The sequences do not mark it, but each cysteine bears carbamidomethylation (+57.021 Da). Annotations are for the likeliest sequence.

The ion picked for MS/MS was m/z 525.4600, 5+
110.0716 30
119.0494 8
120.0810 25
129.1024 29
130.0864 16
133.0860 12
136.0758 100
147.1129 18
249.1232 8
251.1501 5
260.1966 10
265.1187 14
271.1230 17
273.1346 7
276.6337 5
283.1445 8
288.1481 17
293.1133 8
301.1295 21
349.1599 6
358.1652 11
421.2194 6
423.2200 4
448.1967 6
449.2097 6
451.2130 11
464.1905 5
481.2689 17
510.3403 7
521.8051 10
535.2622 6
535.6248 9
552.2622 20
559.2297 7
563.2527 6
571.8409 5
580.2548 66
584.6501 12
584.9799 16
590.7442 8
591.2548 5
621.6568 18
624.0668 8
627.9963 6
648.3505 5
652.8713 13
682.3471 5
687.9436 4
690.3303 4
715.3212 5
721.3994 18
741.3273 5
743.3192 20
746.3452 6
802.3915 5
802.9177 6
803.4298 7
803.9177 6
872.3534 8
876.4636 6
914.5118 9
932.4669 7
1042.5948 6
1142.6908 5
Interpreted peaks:
| m/z | ion |
|---|---|
| 147.1129 | y1 |
| 260.1966 | y2 |
| 510.3403 | y4 |
| 914.5118 | y7 |
| 1042.5948 | y8 |
| 521.8051 | y8^2 |
| 652.8713 | y10^2 |
| 721.3994 | y11^2 |
| 481.2689 | y11^3 |
| 535.6248 | y12^3 |
| 876.4636 | y13^2 |
| 584.6501 | y13^3 |
| 288.1481 | b2 |
| 451.2130 | b3 |
| 580.2548 | b4 |
| 743.3192 | b5 |
| 872.3534 | b6 |
| 129.1024 | y1-H2O |
| 130.0864 | y1-NH3 |
| 932.4669 | y14-NH3^2 |
| 271.1230 | b2-NH3 |
| 423.2200 | a3 |
| 552.2622 | a4 |
| 715.3212 | a5 |
| 251.1501 | int(HL) |
| 265.1187 | int(YE-CO) |
| 273.1346 | int(YH-CO) |
| 293.1133 | int(YE) |
| 301.1295 | int(YH) |
| 448.1967 | int(FYH) |
| 464.1905 | int(YHY) |
| 110.0716 | H immonium |
| 120.0810 | F immonium |
| 136.0758 | Y immonium |
| 584.9799 | y13^3 iso1 |
Candidate peptides:
#1 MRYEYEFYHYVKEQFHLLK [99%]
Mods: none
Precursor error: -3.6 ppm
Share of listed intensity explained: 75%
Cleavages seen: 13 of 18
Source protein: Uronyl 2-sulfotransferase (UST, Q9Y2C2)
Protein positions: 341-359

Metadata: Organism: Homo sapiens. Proteolysis: trypsin. Which fragmentation method? HCD.